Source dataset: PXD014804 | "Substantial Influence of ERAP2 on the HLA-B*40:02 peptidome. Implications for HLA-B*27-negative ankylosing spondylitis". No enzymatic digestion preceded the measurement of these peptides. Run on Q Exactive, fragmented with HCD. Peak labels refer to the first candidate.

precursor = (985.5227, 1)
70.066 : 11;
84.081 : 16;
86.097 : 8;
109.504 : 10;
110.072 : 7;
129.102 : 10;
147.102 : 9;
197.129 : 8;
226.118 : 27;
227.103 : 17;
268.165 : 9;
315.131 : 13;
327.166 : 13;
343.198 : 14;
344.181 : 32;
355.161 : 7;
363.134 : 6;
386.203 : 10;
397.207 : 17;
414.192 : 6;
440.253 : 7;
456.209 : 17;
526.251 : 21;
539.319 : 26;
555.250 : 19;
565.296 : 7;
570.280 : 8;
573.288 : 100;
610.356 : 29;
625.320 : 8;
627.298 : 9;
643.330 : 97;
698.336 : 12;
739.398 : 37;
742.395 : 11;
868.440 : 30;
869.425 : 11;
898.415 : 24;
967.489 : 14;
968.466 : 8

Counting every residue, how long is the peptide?
9 residues.

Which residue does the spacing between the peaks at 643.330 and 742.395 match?
The interval measures 99.065 and matches valine (V), residue mass 99.068.

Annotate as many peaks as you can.
y6 (643.330); y7 (742.395); b3 (343.198); b4 (440.253); b5 (539.319); b6 (610.356); b7 (739.398); b8 (868.440); y6-H2O (625.320); internal-PVA (268.165); internal-PVAE (397.207); internal-PVAEE (526.251); P immonium (70.066); K-NH3 immonium (84.081)

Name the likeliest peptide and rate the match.
KDVPVAEEV (confidence 0.99)